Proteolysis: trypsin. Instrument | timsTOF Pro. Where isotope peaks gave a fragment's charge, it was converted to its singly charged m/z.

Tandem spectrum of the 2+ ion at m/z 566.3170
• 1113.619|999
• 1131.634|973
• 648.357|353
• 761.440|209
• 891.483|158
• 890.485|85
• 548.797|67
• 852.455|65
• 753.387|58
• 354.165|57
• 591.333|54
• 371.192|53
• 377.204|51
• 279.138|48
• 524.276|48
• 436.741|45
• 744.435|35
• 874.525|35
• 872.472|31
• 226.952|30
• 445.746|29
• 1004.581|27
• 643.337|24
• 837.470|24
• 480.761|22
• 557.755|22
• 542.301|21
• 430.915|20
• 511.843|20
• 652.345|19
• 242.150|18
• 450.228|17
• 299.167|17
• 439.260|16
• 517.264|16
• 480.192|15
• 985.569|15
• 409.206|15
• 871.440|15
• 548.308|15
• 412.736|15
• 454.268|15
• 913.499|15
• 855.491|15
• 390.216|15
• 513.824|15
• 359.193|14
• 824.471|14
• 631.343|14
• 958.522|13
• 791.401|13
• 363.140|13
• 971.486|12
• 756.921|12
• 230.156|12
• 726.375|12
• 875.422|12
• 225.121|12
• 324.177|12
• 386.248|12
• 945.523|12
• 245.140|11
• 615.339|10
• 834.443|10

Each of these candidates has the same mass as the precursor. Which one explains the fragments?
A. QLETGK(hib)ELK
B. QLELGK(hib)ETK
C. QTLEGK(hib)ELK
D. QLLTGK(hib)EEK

B, which is QLELGK(hib)ETK.

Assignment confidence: highly likely
Annotation: {"225.121": "b2-NH3", "242.150": "b2", "354.165": "b3-NH3", "359.193": "y3-H2O", "371.192": "b3", "377.204": "y3", "436.741": "y7-H2O^2", "445.746": "y7^2", "524.276": "b5-NH3", "591.333": "y4", "648.357": "y5", "761.440": "y6", "872.472": "y7-H2O", "890.485": "y7", "1131.634": "prec"}